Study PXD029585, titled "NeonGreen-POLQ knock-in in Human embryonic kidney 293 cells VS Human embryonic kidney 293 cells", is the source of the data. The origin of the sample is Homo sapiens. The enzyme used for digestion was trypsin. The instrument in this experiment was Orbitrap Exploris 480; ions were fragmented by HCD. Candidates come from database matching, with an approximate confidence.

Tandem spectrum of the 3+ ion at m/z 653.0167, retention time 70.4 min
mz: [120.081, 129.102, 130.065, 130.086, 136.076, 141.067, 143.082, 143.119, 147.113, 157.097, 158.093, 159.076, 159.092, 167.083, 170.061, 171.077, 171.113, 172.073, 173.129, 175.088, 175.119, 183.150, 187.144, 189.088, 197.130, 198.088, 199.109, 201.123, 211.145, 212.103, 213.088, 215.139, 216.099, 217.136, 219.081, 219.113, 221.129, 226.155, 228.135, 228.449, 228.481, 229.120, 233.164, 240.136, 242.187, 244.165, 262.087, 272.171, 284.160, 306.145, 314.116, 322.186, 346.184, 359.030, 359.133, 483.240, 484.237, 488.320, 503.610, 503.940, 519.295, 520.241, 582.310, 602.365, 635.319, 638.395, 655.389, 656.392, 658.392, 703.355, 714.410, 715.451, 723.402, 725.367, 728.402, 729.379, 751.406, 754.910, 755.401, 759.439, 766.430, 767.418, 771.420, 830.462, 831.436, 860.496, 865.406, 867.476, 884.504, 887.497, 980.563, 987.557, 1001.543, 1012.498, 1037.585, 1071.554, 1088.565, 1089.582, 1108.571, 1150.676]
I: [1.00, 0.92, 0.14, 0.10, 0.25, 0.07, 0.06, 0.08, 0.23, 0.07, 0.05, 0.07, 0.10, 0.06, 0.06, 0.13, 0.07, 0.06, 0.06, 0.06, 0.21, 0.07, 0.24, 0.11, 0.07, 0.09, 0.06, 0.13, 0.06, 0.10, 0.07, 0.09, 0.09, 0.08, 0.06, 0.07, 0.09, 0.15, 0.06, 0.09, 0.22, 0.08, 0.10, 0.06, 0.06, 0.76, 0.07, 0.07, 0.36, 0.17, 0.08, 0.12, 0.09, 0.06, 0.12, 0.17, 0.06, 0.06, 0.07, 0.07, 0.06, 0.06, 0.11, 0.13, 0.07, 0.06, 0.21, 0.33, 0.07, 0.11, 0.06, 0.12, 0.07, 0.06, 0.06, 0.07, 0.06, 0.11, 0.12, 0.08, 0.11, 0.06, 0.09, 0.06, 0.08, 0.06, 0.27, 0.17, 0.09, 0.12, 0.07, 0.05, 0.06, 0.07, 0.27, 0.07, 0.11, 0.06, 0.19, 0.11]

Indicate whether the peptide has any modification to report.
Modifications to report: none.

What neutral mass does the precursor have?
Multiplying (m/z − 1.00728) by 3 gives a neutral mass of 1956.028 Da.

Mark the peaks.
129.102 is a2, 157.097 is b2, 158.093 is y1-NH3, 175.119 is y1, 228.135 is b3, 488.320 is y4, 602.365 is y5, 715.451 is y6, 887.497 is y8, 1001.543 is y9, 1071.554 is y10-NH3, 1088.565 is y10

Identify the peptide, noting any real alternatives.
* GVAENSVVISNGDINLSLR (0.99)

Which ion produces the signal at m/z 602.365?
m/z 602.365, ion y5, the last 5 residues (NLSLR), charge 1+.

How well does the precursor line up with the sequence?
The error is +0.3 ppm relative to the theoretical m/z of 653.0165.

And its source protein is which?
Coilin (COIL, P38432), residues 89 to 107.